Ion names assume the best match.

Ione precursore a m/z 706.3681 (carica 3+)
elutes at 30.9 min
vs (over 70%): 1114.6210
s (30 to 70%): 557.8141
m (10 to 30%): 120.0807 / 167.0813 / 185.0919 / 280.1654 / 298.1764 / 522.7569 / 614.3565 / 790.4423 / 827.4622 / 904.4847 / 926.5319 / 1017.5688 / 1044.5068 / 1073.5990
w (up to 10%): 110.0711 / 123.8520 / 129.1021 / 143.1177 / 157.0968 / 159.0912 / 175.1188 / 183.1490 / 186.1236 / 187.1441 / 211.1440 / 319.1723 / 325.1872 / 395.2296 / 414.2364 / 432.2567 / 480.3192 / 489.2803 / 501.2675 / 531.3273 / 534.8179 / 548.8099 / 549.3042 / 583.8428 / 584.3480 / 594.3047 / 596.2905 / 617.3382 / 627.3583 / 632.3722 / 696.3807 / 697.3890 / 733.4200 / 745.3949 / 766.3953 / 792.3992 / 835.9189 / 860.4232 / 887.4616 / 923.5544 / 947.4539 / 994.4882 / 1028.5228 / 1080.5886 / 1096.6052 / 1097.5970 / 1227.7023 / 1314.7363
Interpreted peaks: y1 +R (175.1188), y4 +SQV (489.2803), y5 +Q (617.3382), y6 +Q (745.3949), y7 +D (860.4232), y8 +S (947.4539), y9 +P (1044.5068), y9^2 (522.7569), y10^2 +F (596.2905), b7 (827.4622), b7^2 (414.2364), b8 +V (926.5319), b9 +F (1073.5990), a2 (187.1441), F immonium (120.0807)
Peptide: TIDRIIDVFPSDQQSQVR, 0.90
PTMs: none; Monoisotopic mass: 2116.0913 Da; Error: -4.2 ppm; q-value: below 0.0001; From protein: Twitching motility protein (Amuc_0166, B2ULW6)

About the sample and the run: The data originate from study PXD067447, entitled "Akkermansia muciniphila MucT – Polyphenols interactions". Biological source: Akkermansia muciniphila ATCC BAA-835. Digest: trypsin. Run on Orbitrap Exploris 480, fragmented with HCD.